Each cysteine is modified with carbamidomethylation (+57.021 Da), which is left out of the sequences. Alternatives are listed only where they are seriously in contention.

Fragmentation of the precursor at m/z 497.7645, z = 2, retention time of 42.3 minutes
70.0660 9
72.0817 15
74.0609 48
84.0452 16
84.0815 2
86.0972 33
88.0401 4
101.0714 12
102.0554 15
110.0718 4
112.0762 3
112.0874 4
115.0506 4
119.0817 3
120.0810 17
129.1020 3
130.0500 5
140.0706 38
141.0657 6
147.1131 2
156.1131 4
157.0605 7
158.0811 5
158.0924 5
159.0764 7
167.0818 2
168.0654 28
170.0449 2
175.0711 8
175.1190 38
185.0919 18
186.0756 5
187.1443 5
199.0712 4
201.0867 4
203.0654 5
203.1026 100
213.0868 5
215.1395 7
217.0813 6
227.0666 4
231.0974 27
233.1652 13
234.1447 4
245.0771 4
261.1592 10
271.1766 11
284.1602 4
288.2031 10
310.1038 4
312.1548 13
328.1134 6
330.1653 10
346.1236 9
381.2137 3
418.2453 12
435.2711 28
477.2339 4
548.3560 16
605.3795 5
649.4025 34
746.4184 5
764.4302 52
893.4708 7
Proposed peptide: TEDTIFLR
Certainty: confident, 99%
Not ruled out: n/a
PTMs: none | Theoretical neutral mass: 993.5131 Da | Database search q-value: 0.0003 | Order not fixed by the main ion series: none
Fragment ions: 175.1190 y1; 288.2031 y2; 435.2711 y3; 548.3560 y4; 649.4025 y5; 764.4302 y6; 893.4708 y7; 231.0974 b2; 346.1236 b3; 158.0924 y1-NH3; 271.1766 y2-NH3; 418.2453 y3-NH3; 746.4184 y6-H2O; 213.0868 b2-H2O; 328.1134 b3-H2O; 74.0609 a1; 203.1026 a2; 187.1443 int. TI-CO; 199.0712 int. DT-H2O; 215.1395 int. TI; 217.0813 int. DT; 227.0666 int. ED-H2O; 233.1652 int. IF-CO; 245.0771 int. ED; 261.1592 int. IF; 312.1548 int. DTI-H2O; 330.1653 int. DTI; 477.2339 int. DTIF; 84.0452 Imm-E-H2O; 86.0972 Imm-L/I; 88.0401 Imm-D; 102.0554 Imm-E; 112.0874 Imm-R-NH3; 120.0810 Imm-F

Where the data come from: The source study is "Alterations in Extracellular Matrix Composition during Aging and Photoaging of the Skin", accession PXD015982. Sample source (organism): Homo sapiens. Cryo-milled skin was extracted step-wise into a cellular fraction (NaCl/CHAPS), a soluble ECM fraction (chaotrope) and an insoluble ECM fraction (CNBr digest). Each fraction was digested by FASP with trypsin and analysed by nanoLC C18 120-min gradient on an LTQ Orbitrap Velos with top-20 CID. Recorded for this sample: material: skin, inner arm (sun-protected); extract: cellular fraction (NaCl/CHAPS). Protease: trypsin. Acquired on LTQ Orbitrap Velos.